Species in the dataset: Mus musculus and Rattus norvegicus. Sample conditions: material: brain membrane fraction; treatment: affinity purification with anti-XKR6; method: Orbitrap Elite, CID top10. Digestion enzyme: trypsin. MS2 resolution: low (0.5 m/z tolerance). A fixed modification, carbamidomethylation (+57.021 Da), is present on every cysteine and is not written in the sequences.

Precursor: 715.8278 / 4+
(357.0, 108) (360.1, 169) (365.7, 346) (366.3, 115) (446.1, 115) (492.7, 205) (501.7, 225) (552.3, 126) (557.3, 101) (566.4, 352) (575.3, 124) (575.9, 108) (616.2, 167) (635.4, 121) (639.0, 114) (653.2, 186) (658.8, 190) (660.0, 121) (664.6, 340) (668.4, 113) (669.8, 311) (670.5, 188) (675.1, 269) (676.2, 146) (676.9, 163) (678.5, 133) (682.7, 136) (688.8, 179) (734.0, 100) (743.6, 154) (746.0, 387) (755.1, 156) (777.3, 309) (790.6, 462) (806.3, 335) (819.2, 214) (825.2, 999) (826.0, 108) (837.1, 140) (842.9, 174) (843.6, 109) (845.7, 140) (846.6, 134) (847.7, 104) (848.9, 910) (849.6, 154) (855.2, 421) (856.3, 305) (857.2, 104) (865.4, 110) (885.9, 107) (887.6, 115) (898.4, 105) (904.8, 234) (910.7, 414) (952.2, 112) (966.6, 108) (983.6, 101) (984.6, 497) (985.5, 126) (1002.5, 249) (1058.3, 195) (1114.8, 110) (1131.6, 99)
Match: none found
Precursor neutral mass: 2859.282 Da